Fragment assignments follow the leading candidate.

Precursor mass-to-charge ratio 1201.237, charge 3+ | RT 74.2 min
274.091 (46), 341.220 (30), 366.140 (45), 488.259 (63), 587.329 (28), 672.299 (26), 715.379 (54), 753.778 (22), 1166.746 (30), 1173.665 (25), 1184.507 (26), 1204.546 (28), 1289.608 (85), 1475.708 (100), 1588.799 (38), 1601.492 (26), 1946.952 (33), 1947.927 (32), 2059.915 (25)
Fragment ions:
488.26: y(4)
587.33: y(5) +V
715.38: y(6) +Q
1289.61: y(12)
1475.71: y(13) +K(+58.01)
1588.80: y(14) +I
1946.95: y(17) +EQT
341.22: b(3) +VQL
Likeliest peptide: VQLSNDFDEYIM(+15.99)AIEQTIK(+58.01)SGSDEVQVGQQR (40%)
Observed mass: 3600.689 Da

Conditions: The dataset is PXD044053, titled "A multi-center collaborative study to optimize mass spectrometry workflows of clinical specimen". Source species: Homo sapiens. Peptides were generated by digestion with trypsin. Frag. method: HCD.